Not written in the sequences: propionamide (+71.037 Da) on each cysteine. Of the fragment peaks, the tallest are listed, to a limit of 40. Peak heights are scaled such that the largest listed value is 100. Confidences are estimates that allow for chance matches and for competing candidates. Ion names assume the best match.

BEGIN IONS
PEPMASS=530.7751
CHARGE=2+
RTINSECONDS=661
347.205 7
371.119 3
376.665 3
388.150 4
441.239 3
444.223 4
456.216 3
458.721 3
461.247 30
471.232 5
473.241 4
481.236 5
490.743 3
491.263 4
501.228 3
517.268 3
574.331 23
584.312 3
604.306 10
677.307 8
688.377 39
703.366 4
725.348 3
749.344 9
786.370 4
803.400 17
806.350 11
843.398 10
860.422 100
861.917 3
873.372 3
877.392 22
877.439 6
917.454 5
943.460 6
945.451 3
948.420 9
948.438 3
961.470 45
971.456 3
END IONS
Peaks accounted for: y3 = 347.205, y4 = 461.247, y5 = 574.331, y6 = 688.377, y7 = 803.400, y8 = 860.422, y9 = 961.470, y9^2 = 481.236, y4-NH3 = 444.223, y7-NH3 = 786.370, y8-NH3 = 843.398, y9-H2O = 943.460
Peptide call: VTGDNINTAR
Probability: 99%
Modifications: none | Theoretical neutral mass: 1059.5309 Da | Error: +4.5 ppm | Cleavages seen: 7 of 9 | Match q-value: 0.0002 | Observed mass: 1059.536 Da | Specificity: one end was not made by the enzyme

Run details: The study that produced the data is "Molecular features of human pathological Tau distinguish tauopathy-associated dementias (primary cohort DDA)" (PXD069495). Species sampled: Homo sapiens. Conditions of this sample: material: cerebral cortex; clinical group: Alzheimer disease; extract: sarkosyl-insoluble fraction. Peptides were generated by digestion with trypsin. Note that the instrument was timsTOF Pro.